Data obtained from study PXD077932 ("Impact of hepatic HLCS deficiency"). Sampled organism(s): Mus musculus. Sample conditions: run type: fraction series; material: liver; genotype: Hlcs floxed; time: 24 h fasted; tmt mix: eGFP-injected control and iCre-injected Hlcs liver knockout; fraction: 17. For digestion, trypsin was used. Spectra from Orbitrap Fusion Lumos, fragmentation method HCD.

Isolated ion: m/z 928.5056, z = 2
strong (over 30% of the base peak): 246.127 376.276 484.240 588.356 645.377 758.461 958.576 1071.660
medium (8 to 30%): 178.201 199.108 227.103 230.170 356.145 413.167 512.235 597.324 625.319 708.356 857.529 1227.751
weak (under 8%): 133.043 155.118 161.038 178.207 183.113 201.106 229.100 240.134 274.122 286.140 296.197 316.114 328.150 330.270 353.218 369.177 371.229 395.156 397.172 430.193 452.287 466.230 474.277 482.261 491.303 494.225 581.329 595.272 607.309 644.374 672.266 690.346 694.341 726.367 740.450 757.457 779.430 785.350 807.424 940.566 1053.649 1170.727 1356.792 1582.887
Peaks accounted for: 376.276 [y1] | 491.303 [y2] | 588.356 [y3] | 645.377 [y4] | 758.461 [y5] | 857.529 [y6] | 958.576 [y7] | 1071.660 [y8] | 1170.727 [y9] | 1227.751 [y10] | 1356.792 [y11] | 1582.887 [y13] | 274.122 [b2] | 785.350 [b7] | 474.277 [y2-NH3] | 740.450 [y5-H2O] | 940.566 [y7-H2O] | 1053.649 [y8-H2O] | 133.043 [a1] | 246.127 [a2] | 199.108 [internal PE-CO] | 227.103 [internal PE] | 286.140 [internal EGV] | 316.114 [internal EEG] | 356.145 [internal PEE] | 371.229 [internal GVLT] | 413.167 [internal PEEG] | 512.235 [internal PEEGV] | 625.319 [internal PEEGVL] | 230.170 [cleaved tag]
Best hit: C(cam)IPEEGVLTVLGPDK(tmt)
Estimated probability: 0.99
Lower-ranked matches: none close
Formula: C79[13C]4H139N18[15N]O26S
Bond coverage: 12 of 14
From protein: Kynurenine 3-monooxygenase (Kmo, Q91WN4)
Residues: 139-153
Measured neutral mass: 1854.997 Da
Order not shown by the fragments: C1-I2, P3-E4